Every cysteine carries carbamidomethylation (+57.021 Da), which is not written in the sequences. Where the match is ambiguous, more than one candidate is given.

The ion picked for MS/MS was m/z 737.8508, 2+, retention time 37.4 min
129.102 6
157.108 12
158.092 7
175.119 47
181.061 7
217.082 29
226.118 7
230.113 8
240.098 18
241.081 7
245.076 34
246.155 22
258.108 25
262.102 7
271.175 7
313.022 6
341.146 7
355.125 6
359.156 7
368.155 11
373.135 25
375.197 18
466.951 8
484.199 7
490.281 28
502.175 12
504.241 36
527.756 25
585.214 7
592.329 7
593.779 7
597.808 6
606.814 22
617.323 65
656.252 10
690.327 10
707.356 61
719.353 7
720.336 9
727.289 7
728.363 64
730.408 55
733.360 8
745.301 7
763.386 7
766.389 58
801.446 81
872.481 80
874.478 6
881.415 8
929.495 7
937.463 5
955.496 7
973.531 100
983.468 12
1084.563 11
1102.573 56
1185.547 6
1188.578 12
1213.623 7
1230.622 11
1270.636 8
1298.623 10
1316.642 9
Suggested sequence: DEQETAALLEEAR
Probability correct: 99%
Mods: none | Molecular formula: C60H99N17O26 | Error: -5.2 ppm | Matched intensity: 64% | Source protein: Splicing factor YJU2 (YJU2, Q9BW85) | Organism: Homo sapiens | Precursor neutral mass: 1473.687 Da
Annotation: y1-H2O (157.108), y1-NH3 (158.092), y1 (175.119), a2 (217.082), internal EQ-CO (230.113), internal EQ-H2O (240.098), b2 (245.076), y2 (246.155), internal EQ (258.108), internal QET-H2O (341.146), b3-H2O (355.125), internal QET (359.156), b3 (373.135), y3 (375.197), b4 (502.175), y4 (504.241), b5-H2O (585.214), y11-H2O²⁺ (606.814), y5 (617.323), b6-H2O (656.252), b7-H2O (727.289), y6 (730.408), b7 (745.301), y7 (801.446), y8 (872.481), y9 (973.531), y10-H2O (1084.563), y10 (1102.573), y11 (1230.622)

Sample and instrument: Sample organism: Homo sapiens. Fragmentation = HCD.